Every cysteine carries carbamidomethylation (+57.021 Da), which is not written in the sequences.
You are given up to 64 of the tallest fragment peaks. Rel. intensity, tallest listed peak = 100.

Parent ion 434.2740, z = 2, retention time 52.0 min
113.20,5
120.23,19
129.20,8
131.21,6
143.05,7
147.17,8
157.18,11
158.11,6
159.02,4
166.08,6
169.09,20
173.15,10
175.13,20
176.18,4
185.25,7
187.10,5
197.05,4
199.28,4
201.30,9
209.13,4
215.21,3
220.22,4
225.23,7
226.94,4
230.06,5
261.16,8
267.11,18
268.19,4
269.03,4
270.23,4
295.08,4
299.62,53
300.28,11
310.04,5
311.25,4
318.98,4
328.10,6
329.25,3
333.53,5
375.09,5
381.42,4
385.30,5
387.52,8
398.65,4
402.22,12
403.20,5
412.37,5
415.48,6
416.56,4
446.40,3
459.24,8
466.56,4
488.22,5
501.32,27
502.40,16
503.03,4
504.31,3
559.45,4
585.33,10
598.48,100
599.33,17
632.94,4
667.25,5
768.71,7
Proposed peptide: VGLPVNLR (99%)
Modifications: none
Elemental formula: C39H70N12O10
Explained intensity: 41%
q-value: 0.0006
Precursor neutral mass: 866.533 Da
Labelled peaks:
113.20,5 none
120.23,19 none
129.20,8 a2
131.21,6 none
143.05,7 none
147.17,8 none
157.18,11 b2
158.11,6 none
159.02,4 none
166.08,6 none
169.09,20 none
173.15,10 none
175.13,20 y1
176.18,4 none
185.25,7 none
187.10,5 none
197.05,4 none
199.28,4 none
201.30,9 none
209.13,4 none
215.21,3 none
220.22,4 none
225.23,7 none
226.94,4 none
230.06,5 none
261.16,8 none
267.11,18 none
268.19,4 none
269.03,4 none
270.23,4 none
295.08,4 none
299.62,53 y5++
300.28,11 none
310.04,5 none
311.25,4 none
318.98,4 none
328.10,6 none
329.25,3 none
333.53,5 none
375.09,5 none
381.42,4 none
385.30,5 none
387.52,8 none
398.65,4 none
402.22,12 y3
403.20,5 none
412.37,5 none
415.48,6 none
416.56,4 none
446.40,3 none
459.24,8 none
466.56,4 none
488.22,5 none
501.32,27 y4
502.40,16 none
503.03,4 none
504.31,3 none
559.45,4 none
585.33,10 none
598.48,100 y5
599.33,17 y5 iso1
632.94,4 none
667.25,5 none
768.71,7 none

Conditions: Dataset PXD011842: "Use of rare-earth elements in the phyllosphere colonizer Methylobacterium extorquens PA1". Species sampled: Methylorubrum extorquens PA1. Experimental condition: strain: PA1; material: bacterial cells. Digest: trypsin. Spectra were recorded on Orbitrap Fusion using HCD fragmentation. Fragment masses are of low resolution, good to about 0.5 m/z.